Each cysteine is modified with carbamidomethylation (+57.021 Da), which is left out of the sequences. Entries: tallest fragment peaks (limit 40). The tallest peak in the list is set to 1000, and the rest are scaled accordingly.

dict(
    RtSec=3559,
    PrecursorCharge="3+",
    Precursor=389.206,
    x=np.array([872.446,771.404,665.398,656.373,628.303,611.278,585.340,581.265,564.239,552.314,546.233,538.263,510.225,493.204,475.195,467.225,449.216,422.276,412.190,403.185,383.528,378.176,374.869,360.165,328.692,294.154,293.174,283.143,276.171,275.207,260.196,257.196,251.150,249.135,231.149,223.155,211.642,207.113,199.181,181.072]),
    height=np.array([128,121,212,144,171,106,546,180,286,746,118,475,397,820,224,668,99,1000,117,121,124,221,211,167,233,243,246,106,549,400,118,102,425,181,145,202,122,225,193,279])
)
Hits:
* [+43.0058]-HLTDAYFKK | secure
Bond coverage: 7 of 8
Protein: Large ribosomal subunit protein eL6 (RPL6, Q02878)
Residues: 211-219
Neutral mass: 1164.596 Da
Residues the ladder does not order: none
What each peak is: 275.207 (y2), 422.276 (y3), 211.642 (y3²⁺), 585.340 (y4), 293.174 (y4²⁺), 656.373 (y5), 328.692 (y5²⁺), 771.404 (y6), 872.446 (y7), 181.072 (b1), 294.154 (b2), 510.225 (b4), 581.265 (b5), 257.196 (y2-H2O), 383.528 (precursor-NH3³⁺)

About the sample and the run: The sample was obtained from Homo sapiens. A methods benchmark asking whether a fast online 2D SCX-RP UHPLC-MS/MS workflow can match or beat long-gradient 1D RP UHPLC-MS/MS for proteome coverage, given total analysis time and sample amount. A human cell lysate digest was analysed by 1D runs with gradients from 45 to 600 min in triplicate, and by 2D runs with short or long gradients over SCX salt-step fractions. Sample details: run type: fraction series; material: cell lysate tryptic digest; method: 2D SCX-RP UHPLC-MS/MS, long gradients; fraction: SCX 50 mM salt step. Proteolysis was carried out with trypsin. Fragmentation mode: HCD.